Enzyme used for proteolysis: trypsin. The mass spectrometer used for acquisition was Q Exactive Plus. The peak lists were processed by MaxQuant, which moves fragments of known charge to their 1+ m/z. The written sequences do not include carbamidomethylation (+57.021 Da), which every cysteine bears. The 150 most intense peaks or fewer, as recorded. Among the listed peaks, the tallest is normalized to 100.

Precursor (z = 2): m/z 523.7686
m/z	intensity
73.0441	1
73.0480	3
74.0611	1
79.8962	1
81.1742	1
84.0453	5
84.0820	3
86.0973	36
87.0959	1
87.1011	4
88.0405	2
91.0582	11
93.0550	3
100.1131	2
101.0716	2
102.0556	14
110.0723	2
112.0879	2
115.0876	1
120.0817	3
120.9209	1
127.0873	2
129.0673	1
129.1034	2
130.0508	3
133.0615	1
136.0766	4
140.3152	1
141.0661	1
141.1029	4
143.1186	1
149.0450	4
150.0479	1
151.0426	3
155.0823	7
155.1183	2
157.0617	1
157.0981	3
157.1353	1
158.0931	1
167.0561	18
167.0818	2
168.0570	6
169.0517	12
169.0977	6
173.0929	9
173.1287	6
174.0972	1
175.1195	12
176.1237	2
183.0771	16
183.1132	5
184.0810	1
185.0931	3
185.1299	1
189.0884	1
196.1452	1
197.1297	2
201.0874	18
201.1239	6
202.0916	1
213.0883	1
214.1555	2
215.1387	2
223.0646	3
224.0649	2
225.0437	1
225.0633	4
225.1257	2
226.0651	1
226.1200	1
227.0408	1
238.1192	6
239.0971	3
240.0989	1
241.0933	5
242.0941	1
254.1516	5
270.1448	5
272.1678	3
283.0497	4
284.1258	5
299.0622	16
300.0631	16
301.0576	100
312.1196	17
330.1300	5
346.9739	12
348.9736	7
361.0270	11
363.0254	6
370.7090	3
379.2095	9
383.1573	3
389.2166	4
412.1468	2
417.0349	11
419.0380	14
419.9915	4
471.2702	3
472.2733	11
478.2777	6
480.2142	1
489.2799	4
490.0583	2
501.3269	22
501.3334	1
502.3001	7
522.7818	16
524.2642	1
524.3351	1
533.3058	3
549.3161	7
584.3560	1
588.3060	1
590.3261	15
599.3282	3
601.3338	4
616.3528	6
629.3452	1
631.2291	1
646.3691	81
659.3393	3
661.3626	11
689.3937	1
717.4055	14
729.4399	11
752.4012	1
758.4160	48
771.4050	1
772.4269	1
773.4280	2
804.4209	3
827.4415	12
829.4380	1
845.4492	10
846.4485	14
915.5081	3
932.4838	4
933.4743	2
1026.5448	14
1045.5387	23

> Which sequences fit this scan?
EAEAPAVGFR
Probability: 99%

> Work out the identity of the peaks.
646.3691	y6
201.0874	b2
312.1196	b3-H2O
183.0771	b2-H2O
846.4485	y8
102.0556	a1
717.4055	y7
175.1195	y1
173.0929	a2
379.2095	y3
549.3161	y5
478.2777	y4
84.0453	imm. E-H2O
330.1300	b3
120.0817	imm. F
383.1573	b4-H2O
112.0879	imm. R-NH3
176.1237	y1 13C
629.3452	y6-NH3
480.2142	b5-H2O
158.0931	y1-NH3
174.0972	a2 13C
202.0916	b2 13C
184.0810	b2-H2O 13C

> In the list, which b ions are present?
b2 and b3.

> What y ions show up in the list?
y1, y3, y4, y5, y6, y7 and y8.

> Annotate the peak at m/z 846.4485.
mz=846.4485; ion=y8; description=the last 8 residues (EAPAVGFR), charge 1+